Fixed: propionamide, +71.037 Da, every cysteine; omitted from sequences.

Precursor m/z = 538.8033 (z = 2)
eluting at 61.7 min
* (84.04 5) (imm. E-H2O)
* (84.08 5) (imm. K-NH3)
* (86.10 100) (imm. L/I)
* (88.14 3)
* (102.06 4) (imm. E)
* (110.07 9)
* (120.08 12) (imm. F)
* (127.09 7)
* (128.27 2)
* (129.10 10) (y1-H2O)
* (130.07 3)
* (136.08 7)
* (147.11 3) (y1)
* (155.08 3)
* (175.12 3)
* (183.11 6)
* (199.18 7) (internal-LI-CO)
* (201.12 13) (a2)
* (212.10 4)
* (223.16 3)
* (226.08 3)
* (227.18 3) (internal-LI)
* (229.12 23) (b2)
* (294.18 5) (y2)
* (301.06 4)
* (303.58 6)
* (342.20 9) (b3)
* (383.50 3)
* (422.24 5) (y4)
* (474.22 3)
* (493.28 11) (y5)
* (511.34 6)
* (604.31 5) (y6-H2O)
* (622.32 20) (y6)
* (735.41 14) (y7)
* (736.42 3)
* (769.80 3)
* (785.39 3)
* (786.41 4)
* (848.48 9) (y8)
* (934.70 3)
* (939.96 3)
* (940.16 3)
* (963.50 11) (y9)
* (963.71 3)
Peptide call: IDLIEAGAFK (99%)
PTMs: none
Elemental formula: C50H81N11O15
Precursor mass error: +0.6 ppm
Matched intensity: 73%
Cleavages seen: 8 of 9
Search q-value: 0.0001
Protein match: Xaa-Arg dipeptidase (PM20D2, G3X6X9)
Residues: 168-177
Neutral mass: 1075.592 Da
Residues whose order the peaks leave open: G7-A8

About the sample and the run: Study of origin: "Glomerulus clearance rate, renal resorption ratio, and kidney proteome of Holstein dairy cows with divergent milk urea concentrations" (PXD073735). In terms of species, the sample is from Bos taurus. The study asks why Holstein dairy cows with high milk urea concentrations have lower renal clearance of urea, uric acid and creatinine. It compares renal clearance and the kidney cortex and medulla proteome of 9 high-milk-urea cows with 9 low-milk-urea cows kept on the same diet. Proteins were proteolysed with trypsin. MS instrument: Q Exactive HF.